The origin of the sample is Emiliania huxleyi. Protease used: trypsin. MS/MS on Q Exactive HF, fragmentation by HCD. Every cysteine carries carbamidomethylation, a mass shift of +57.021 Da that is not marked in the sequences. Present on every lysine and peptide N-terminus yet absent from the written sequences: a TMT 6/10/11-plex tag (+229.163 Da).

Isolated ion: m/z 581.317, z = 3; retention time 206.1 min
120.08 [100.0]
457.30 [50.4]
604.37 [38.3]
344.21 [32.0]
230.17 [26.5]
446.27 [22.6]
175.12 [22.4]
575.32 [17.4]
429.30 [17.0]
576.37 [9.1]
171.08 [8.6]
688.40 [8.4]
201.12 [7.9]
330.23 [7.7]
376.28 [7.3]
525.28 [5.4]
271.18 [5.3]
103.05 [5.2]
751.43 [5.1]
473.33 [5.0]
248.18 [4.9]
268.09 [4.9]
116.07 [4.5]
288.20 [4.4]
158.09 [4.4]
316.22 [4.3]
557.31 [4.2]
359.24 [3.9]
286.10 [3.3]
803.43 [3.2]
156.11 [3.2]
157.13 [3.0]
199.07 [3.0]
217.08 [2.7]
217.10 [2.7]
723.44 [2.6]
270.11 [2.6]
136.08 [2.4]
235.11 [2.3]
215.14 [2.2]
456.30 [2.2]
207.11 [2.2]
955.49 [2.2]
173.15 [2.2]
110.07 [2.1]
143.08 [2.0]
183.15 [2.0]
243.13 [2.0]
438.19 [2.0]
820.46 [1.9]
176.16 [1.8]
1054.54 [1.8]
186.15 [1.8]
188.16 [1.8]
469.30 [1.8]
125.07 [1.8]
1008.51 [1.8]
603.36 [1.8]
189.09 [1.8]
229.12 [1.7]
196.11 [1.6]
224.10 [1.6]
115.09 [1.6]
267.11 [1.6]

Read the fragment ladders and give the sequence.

Given a precursor m/z of 581.317 and a charge of 3+, the neutral mass equals 1740.929 Da.

We read the y series from the C-terminus, starting from water plus a proton (19.018):
y1 175.12: +156.10 = R
y2 288.20: +113.08 = L/I
y3 359.24: +71.04 = A
y4 446.27: +87.03 = S
y5 575.32: +129.05 = E
y6 688.40: +113.08 = L/I
y7 803.43: +115.03 = D
Beyond the last y ion, up to the whole peptide (MH+): 938.51 = a gap of unknown composition

Start at 1.007 (a proton) and follow the b series from the N-terminus:
b1 344.21: +343.20 = N with the terminal +229.16
b2 457.30: +113.09 = L/I
b3 604.37: +147.07 = F
b4 751.43: +147.06 = F
b? 1054.54: +303.11 = a gap of unknown composition

b 751.43 plus y 803.43 differs from the neutral mass plus two protons by 188.08 = a gap consistent with S + T

Result: NLFF{188.08}DLESALR, incomplete where a mass is shown. L = Leu or Ile.

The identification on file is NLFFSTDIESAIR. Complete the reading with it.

The gap of 188.08 is ST, calculated 188.080.
Its calculated mass is 1740.925 Da, and the precursor gives 1740.929.

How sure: firm
Fragment matches: 120.08 -> Imm-F | 457.30 -> b2 | 604.37 -> b3 | 344.21 -> b1 | 230.17 -> cleaved tag | 446.27 -> y4 | 175.12 -> y1 | 575.32 -> y5 | 429.30 -> a2 | 576.37 -> a3 | 171.08 -> internal ST-H2O | 688.40 -> y6 | 201.12 -> internal DI-CO | 271.18 -> y2-NH3 | 751.43 -> b4 | 288.20 -> y2 | 158.09 -> y1-NH3 | 316.22 -> a1 | 557.31 -> y5-H2O | 359.24 -> y3 | 803.43 -> y7 | 199.07 -> internal TD-H2O | 217.08 -> internal TD | 217.10 -> internal FS-H2O | 723.44 -> a4 | 235.11 -> internal FS | 215.14 -> internal IE-CO | 207.11 -> internal FS-CO | 243.13 -> internal IE | 820.46 -> b5-H2O | 1054.54 -> b7 | 189.09 -> internal ST | 229.12 -> internal DI